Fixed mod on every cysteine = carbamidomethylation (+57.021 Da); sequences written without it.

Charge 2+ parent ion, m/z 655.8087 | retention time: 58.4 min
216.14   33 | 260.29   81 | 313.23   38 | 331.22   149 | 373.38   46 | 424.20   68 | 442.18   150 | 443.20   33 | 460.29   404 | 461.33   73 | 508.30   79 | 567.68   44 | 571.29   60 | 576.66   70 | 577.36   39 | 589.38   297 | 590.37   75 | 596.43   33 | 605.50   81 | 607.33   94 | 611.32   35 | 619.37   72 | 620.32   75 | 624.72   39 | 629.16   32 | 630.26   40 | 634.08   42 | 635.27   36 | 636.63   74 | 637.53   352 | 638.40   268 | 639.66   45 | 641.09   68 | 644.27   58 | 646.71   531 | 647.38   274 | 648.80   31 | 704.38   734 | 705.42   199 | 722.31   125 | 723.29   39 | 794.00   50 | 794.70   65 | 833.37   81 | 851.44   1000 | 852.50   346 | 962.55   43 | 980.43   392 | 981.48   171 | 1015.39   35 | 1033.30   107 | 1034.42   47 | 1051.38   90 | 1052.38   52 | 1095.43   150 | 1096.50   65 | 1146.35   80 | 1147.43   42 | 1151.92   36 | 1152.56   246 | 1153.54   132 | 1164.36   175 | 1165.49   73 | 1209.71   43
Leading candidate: TGGDEFDESIIK [very high, 99%]
Elemental formula: C56H87N13O23
Explained intensity: 75%
Backbone bonds with an ion: 10 of 11
From protein: Cell shape-determining protein MreB (mreB, O51657)
Stretches of unproven order: E8-S9
Peak annotations: 216.14: b3, 260.29: y2, 313.23: b4-H2O, 331.22: b4, 373.38: y3, 442.18: b5-H2O, 443.20: b5-H2O 13C, 460.29: y4 or b5, 571.29: y5-H2O, 589.38: y5, 590.37: y5 13C, 605.50: y11(2+), 607.33: b6, 646.71: precursor-H2O(2+), 704.38: y6, 705.42: y6 13C, 722.31: b7, 723.29: b7 13C, 833.37: b8-H2O or y7-H2O, 851.44: y7, 852.50: y7 13C, 962.55: y8-H2O, 980.43: y8, 981.48: y8 13C, 1033.30: b10-H2O, 1034.42: b10-H2O 13C, 1051.38: b10, 1052.38: b10 13C, 1095.43: y9, 1096.50: y9 13C, 1146.35: b11-H2O, 1147.43: b11-H2O 13C, 1152.56: y10, 1153.54: y10 13C, 1164.36: b11, 1165.49: b11 13C, 1209.71: y11

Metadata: Origin (species): Borreliella burgdorferi. Conditions of this sample: run type: fraction series; strain: B31-5A4; material: cell lysate; medium: BSK-II medium; extract: glycerol gradient 10-40% fraction; fraction: fraction 7. Proteins were subjected to digestion with trypsin. Acquisition details: instrument LTQ Orbitrap Velos, fragmentation CID. Fragment tolerance: 0.5 m/z.